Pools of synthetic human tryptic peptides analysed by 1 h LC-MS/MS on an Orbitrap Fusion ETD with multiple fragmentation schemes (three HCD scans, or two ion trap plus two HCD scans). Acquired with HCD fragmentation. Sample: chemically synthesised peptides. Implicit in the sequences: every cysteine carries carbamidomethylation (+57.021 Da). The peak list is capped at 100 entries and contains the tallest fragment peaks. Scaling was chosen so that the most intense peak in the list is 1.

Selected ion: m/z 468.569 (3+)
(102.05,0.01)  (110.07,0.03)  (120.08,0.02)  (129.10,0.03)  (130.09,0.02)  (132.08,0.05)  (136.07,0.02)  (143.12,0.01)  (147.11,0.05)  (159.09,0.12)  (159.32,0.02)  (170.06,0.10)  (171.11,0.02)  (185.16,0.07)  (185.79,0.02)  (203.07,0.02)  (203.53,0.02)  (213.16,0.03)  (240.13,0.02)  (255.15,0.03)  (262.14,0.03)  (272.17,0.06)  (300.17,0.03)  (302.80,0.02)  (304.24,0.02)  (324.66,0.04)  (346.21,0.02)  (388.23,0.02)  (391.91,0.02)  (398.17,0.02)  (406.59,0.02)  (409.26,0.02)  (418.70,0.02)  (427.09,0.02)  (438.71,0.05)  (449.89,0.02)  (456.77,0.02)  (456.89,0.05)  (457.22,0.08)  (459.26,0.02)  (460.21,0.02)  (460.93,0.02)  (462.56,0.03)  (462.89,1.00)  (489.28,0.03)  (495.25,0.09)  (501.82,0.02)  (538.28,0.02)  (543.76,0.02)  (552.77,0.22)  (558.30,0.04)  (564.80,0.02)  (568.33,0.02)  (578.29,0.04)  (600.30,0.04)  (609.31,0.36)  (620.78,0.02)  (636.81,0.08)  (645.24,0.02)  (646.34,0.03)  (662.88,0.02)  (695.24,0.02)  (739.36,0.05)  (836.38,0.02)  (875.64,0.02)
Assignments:
147.11 y1
262.14 y2
538.28 y4
739.36 y6
438.71 y7^2
495.25 y8^2
552.77 y9^2
609.31 y10^2
300.17 b2
129.10 y1-H2O
130.09 y1-NH3
543.76 y9-H2O^2
600.30 y10-H2O^2
620.78 b10-NH3^2
272.17 a2
462.56 p-H2O^3
462.89 p-NH3^3
110.07 imm. H
136.07 imm. Y
159.09 imm. W
Matches:
  WLDLHSNYIDK | confident, 99%
PTMs: none
Formula: C65H94N16O19
Backbone bonds with an ion: 8 of 10
Precursor neutral mass: 1402.685 Da
Order not fixed by the main ion series: S6-N7, Y8-I9